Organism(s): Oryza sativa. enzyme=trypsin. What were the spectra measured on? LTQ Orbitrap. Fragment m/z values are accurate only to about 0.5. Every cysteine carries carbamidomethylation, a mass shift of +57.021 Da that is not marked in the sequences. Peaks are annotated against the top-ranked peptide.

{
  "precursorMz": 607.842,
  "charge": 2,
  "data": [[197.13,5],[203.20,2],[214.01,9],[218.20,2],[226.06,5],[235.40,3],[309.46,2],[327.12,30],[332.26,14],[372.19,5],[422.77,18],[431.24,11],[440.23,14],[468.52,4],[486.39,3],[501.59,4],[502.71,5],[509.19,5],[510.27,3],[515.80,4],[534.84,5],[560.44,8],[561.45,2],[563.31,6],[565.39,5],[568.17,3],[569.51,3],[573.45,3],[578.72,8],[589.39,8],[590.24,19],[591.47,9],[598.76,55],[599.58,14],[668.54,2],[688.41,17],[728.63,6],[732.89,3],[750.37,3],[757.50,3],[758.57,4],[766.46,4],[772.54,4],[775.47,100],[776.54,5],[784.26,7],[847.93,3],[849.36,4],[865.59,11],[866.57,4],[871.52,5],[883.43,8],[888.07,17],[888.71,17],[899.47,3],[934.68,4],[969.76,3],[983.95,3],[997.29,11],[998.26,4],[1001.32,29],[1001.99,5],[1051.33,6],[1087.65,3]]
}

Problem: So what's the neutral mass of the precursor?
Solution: From (m/z − 1.00728) × 2 we get 1213.669 Da.

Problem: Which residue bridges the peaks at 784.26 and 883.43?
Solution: The residue mass of valine (V) is 99.07, which matches the gap of 99.17.

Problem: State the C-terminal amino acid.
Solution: Lysine, i.e. K.

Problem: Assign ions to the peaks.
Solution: y2 at 218.20 | y3 at 332.26 | y4 at 431.24 | y6 at 688.41 | y7 at 775.47 | y8 at 888.71 | y9 at 1001.32 | b2 at 214.01 | b3 at 327.12 | b4 at 440.23 | b7 at 784.26 | b8 at 883.43 | b9 at 997.29 | b2-NH3 at 197.13 | b5-H2O at 509.19 | b7-H2O at 766.46 | b8-H2O at 865.59 | precursor-H2O^2 at 598.76 | y7 M+1 at 776.54 | b8-H2O M+1 at 866.57 | b9 M+1 at 998.26

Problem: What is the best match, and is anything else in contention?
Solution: VNLLSQEVNAK
P(correct): 0.99